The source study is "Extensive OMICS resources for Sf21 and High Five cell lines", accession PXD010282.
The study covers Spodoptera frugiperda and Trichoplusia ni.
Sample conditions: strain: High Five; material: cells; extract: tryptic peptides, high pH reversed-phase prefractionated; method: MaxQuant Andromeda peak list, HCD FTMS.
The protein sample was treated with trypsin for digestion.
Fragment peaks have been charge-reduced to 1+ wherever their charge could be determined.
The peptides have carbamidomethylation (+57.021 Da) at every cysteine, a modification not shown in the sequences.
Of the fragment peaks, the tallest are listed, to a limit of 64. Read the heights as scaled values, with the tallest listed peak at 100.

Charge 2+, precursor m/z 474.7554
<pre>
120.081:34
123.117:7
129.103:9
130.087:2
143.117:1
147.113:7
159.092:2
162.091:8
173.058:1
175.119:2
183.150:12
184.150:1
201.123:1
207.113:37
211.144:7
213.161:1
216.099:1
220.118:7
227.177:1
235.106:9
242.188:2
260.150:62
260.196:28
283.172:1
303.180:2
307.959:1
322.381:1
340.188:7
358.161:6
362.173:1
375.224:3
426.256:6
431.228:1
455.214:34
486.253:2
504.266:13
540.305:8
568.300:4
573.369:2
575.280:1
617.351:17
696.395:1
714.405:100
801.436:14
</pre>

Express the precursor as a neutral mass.
The calculation (m/z − 1.00728) × 2 returns 947.496 Da.

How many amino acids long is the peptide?
The peptide is 8 residues long.

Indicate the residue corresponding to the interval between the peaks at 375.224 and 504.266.
The interval measures 129.042 and matches glutamate (E), residue mass 129.043.

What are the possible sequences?
FSPLEDLK (99%)

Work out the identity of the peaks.
mz,ion
147.113,y1
260.196,y2
375.224,y3
504.266,y4
617.351,y5
714.405,y6
801.436,y7
235.106,b2
129.103,y1-H2O
130.087,y1-NH3
242.188,y2-H2O
486.253,y4-H2O
696.395,y6-H2O
207.113,a2
183.150,int PL-CO
211.144,int PL
340.188,int PLE
358.161,int LED
455.214,int PLED
568.300,int PLEDL
120.081,F immonium

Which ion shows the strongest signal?
What appears at m/z 714.405 is y6, namely the last 6 residues (PLEDLK), charge 1+.

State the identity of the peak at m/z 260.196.
The peak at m/z 260.196 is y2: the last 2 residues (LK), charge 1+.

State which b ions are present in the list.
b2.